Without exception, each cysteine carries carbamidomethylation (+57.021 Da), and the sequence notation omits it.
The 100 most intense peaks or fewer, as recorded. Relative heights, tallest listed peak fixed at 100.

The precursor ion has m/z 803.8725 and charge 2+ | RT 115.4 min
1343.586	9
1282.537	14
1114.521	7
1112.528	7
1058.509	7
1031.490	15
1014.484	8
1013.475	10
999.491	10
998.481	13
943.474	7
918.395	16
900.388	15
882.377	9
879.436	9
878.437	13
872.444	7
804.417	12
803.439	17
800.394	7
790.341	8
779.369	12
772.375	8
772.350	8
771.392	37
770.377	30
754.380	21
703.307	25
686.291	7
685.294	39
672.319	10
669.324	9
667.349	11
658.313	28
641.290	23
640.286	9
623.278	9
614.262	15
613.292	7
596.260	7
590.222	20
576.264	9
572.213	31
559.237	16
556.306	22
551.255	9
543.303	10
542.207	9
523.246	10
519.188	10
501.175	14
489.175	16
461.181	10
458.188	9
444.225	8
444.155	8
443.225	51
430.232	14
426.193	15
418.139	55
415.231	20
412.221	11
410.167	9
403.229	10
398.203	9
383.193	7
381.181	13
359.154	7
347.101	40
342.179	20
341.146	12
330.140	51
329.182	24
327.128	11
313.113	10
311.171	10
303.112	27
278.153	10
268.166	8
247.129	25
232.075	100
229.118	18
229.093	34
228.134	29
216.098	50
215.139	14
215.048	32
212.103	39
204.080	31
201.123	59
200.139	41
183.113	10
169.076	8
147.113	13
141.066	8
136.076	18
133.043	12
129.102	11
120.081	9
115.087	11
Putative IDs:
  ACADATLSQITNNID, probability 0.99
PTMs: only the fixed ones; Theoretical neutral mass: 1605.7305 Da; Error: -0.0 ppm; Cleavages seen: 10 of 14; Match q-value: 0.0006; From protein: Guanine nucleotide-binding protein G(I)/G(S)/G(T) subunit beta-1 (Gnb1, P62874); Taxon: Mus musculus; Cleavage: one end was not made by the enzyme; Order taken from the database: A1-C2, T11-N13, I14-D15
Labelled peaks: 133.043 imm C(cam) | 204.080 a2 | 229.118 y2-H2O | 232.075 b2 | 247.129 y2 | 303.112 b3 | 311.171 int. LSQ-H2O | 329.182 int. LSQ | 330.140 int. TNN | 342.179 int. NNI | 347.101 int. CAD | 359.154 int. ADAT | 418.139 b4 | 430.232 int. TLSQ | 443.225 int. ITNN | 444.225 int. ITNN isotope | 458.188 y4-NH3 | 461.181 a5 | 489.175 b5 | 559.237 y5-NH3 | 572.213 b6-H2O | 576.264 y5 | 590.222 b6 | 672.319 y6-NH3 | 685.294 b7-H2O | 703.307 b7 | 790.341 b8 | 900.388 b9-H2O | 918.395 b9 | 1013.475 b10-H2O | 1014.484 b10-H2O isotope | 1031.490 b10 | 1114.521 b11-H2O | 1343.586 b13-NH3

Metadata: The sample analysed here came from Mus musculus. Sample conditions: material: whole brain lysate immunoprecipitate; treatment: anti-Gαo IP, GDP; dose: 100 µM nucleotide; extract: gel plug in-gel tryptic digest. The digestion used trypsin. The instrument in this experiment was Q Exactive Plus; ions were fragmented by HCD.